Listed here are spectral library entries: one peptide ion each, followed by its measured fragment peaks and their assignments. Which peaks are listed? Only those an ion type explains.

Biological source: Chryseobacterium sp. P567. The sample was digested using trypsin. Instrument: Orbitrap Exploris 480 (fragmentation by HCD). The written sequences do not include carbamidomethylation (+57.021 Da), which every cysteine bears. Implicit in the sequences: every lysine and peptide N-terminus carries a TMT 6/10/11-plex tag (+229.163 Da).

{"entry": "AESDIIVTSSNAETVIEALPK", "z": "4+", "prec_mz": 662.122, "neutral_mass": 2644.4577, "mz": [173.092, 173.128, 183.113, 185.165, 186.087, 201.087, 201.123, 213.160, 230.170, 237.168, 243.134, 314.171, 360.152, 376.276, 473.328, 586.412, 632.308, 657.449, 717.398, 745.392, 768.480, 786.491, 830.480, 858.475, 899.574, 957.544, 998.645, 1058.591, 1099.695], "height": [1, 1, 1, 2, 1, 2, 3, 2, 7, 13, 4, 3, 1, 13, 100, 8, 37, 7, 2, 52, 1, 7, 2, 39, 6, 14, 1, 3, 1], "assignment": ["internal-AE-CO", "internal-VT-CO", "internal-VT-H2O", "internal-IV-CO", "internal-NA", "internal-AE", "internal-VT", "internal-IV", "intact tag", "y2 2+", "internal-IE", "internal-IEA", "internal-SSNA", "y1", "y2", "y3", "b4", "y4", "a5", "b5", "y5-H2O", "y5", "a6", "b6", "y6", "b7", "y7", "b8", "y8"]}
Probability: 99%

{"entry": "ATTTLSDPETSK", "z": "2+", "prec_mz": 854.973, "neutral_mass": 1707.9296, "mz": [227.102, 230.170, 273.212, 301.207, 374.260, 376.276, 402.254, 463.307, 475.307, 485.291, 503.302, 564.355, 576.357, 586.340, 604.351, 689.437, 693.399, 699.424, 717.435, 772.440, 790.449, 804.464, 845.966, 887.467, 901.479, 905.475, 919.492, 992.509, 1105.589, 1145.588, 1206.637, 1246.632, 1307.690, 1333.676, 1408.741], "height": [1, 30, 7, 14, 2, 10, 10, 10, 2, 2, 9, 12, 4, 4, 16, 3, 2, 3, 12, 4, 100, 8, 15, 1, 4, 6, 65, 13, 6, 4, 5, 2, 4, 2, 5], "assignment": ["internal-PE", "intact tag", "a1", "b1", "a2", "y1", "b2", "y2", "a3", "b3-H2O", "b3", "y3", "a4", "b4-H2O", "b4", "a5", "y4", "b5-H2O", "b5", "y5-H2O", "y5", "b6", "precursor-H2O 2+", "y6-H2O", "b7-H2O", "y6", "b7", "y7", "y8", "b9", "y9", "b10", "y10", "b11", "y11"]}
Probability: 99%

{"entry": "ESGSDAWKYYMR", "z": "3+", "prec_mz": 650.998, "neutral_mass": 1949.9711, "mz": [136.076, 158.092, 159.092, 175.119, 230.170, 289.132, 331.219, 359.213, 623.833, 632.285, 660.353, 705.324, 741.885, 776.361, 796.889, 823.414, 888.931], "height": [90, 13, 37, 77, 100, 11, 15, 28, 85, 14, 48, 99, 30, 23, 30, 24, 18], "assignment": ["immonium Y", "y1-NH3", "immonium W", "y1", "intact tag", "y2-NH3", "a1", "b1", "y7 2+", "y4", "b8 2+", "b5", "b9 2+", "b6", "y11 2+", "b10 2+", "b11 2+"]}
Probability: 99%